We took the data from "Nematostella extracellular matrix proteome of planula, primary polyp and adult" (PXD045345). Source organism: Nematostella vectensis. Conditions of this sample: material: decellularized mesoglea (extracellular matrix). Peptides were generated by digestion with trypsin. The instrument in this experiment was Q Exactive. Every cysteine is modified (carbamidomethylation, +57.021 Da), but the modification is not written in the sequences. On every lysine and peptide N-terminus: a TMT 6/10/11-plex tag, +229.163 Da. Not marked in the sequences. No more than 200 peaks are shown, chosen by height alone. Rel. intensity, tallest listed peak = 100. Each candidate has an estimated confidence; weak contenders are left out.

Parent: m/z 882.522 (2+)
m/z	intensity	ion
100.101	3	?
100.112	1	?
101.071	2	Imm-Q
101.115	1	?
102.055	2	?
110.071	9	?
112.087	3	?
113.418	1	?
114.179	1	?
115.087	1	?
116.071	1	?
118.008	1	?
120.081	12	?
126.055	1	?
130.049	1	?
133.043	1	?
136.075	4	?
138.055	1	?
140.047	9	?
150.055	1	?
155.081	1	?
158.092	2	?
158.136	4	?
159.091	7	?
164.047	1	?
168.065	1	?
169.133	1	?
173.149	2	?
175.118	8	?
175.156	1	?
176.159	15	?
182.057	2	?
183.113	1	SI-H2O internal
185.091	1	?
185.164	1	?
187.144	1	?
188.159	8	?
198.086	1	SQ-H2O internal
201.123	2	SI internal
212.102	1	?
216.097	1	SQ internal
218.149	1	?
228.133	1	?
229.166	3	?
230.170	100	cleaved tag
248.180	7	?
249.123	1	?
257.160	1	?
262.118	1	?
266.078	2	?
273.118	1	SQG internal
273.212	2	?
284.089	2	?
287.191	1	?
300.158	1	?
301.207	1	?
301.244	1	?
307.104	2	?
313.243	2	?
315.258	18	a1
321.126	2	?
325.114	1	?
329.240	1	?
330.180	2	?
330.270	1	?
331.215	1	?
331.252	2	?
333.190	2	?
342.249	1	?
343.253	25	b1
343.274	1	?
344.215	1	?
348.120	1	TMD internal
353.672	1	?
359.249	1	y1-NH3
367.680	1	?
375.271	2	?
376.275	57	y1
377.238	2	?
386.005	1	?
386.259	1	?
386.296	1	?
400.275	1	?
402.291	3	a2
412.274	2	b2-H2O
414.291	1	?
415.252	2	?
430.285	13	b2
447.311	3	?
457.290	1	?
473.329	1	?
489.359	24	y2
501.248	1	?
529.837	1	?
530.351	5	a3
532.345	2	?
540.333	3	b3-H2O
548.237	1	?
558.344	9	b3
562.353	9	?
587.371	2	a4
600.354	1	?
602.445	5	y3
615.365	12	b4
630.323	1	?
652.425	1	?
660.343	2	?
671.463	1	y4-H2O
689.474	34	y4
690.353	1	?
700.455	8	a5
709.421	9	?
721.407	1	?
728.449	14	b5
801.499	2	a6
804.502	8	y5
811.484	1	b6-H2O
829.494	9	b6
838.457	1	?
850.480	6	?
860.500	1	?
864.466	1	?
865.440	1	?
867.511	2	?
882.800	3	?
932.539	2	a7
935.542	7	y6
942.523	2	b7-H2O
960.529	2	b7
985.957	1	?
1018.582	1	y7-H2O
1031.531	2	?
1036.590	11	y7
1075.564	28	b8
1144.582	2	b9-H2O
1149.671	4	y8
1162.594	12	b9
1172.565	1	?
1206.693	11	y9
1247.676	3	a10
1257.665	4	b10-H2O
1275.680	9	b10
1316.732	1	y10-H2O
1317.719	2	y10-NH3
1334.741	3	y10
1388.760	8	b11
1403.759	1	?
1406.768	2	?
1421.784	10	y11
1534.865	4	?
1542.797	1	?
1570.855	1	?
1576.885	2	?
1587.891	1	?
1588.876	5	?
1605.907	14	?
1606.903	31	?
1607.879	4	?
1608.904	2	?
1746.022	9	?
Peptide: LSQGLTMDSILK
ID confidence: high
Other contenders: none close
Calculated mass: 1763.0269 Da | Matched intensity: 62% | Backbone bonds with an ion: 11 of 11 | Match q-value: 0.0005 | Order not shown by the fragments: none